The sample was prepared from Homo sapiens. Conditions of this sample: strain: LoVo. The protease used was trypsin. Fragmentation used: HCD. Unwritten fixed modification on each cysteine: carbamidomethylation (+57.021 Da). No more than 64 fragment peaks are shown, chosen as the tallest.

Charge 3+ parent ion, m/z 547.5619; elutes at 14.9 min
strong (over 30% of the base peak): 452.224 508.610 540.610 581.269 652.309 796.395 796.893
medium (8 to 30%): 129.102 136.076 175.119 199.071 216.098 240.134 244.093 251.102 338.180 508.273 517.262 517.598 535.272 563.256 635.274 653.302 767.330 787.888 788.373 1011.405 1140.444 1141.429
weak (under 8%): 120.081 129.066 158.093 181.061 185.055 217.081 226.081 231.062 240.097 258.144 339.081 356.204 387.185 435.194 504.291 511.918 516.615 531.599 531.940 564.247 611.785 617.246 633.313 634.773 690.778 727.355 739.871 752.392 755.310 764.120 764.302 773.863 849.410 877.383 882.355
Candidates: {"NEEKEEDDAENYR": 0.99}
Formula: C65H97N19O31
Monoisotopic mass: 1639.6598 Da
Precursor mass error: +2.5 ppm
Explained intensity: 40%
Protein: Dimethyladenosine transferase 1, mitochondrial (TFB1M, Q8WVM0)
Position in protein: 333-345
Taxon: Homo sapiens
Precursor neutral mass: 1639.664 Da
Order taken from the database: N1-E2
Ion assignments: 136.08 immonium Y, 158.09 y1-NH3, 175.12 y1, 216.10 a2, 226.08 b2-H2O, 244.09 b2, 338.18 y2, 387.19 internal EEK, 435.19 y3-NH3, 452.22 y3, 563.26 y4-H2O, 564.25 y4-NH3, 581.27 y4, 634.77 y10²⁺, 635.27 y5-NH3, 652.31 y5, 690.78 y11-NH3²⁺, 755.31 y12-NH3²⁺, 767.33 y6, 882.36 y7, 1011.41 y8, 1140.44 y9